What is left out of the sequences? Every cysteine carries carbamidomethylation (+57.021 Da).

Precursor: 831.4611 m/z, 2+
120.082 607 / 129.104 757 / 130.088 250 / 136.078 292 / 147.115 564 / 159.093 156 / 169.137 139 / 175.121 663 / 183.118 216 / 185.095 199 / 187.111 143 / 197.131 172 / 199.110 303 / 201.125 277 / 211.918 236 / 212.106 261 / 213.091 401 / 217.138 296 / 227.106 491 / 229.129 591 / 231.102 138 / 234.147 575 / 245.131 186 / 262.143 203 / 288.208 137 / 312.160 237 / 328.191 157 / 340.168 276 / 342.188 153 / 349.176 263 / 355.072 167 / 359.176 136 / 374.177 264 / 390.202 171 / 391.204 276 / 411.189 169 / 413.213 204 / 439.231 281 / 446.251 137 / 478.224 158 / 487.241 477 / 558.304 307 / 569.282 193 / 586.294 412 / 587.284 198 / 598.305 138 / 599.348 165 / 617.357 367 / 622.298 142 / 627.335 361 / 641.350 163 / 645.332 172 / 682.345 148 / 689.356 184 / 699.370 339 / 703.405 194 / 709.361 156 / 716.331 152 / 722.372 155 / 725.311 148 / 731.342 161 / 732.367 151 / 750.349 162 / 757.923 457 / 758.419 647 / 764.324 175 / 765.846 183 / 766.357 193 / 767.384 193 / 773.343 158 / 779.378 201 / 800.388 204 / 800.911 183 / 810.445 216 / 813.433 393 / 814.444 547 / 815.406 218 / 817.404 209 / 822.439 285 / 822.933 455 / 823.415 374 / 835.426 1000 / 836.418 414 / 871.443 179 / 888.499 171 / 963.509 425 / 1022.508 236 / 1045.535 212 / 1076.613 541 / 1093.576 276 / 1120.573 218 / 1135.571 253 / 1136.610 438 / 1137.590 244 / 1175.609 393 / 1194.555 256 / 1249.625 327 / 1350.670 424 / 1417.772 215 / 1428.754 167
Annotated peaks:
147.115,y1
234.147,y2
349.176,y3
478.224,y4
835.426,y7
963.509,y8
1076.613,y9
1417.772,y12
757.923,y13 2+
245.131,b2
359.176,b3
487.241,b4
586.294,b5
1428.754,b12
758.419,b13 2+
129.104,y1-H2O
130.088,y1-NH3
817.404,y7-H2O
569.282,b5-NH3
810.445,b7-NH3
217.138,a2
822.439,p-H2O 2+
822.933,p-NH3 2+
340.168,int. PNQ
120.082,imm(F)
Peptide: FPNQVLKPFLEDSK
Estimated probability: 0.99
PTMs: none; Formula: C78H120N18O22; Precursor mass error: +15.1 ppm; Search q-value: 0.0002; Protein's organism: Homo sapiens; Measured neutral mass: 1660.908 Da; Peptide ends: one end was not made by the enzyme

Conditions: Species: Homo sapiens. The sample: strain: HK-2; material: cells. Peptides were generated by digestion with trypsin. The peptide ions were fragmented by HCD; the mass spectrometer was Q Exactive.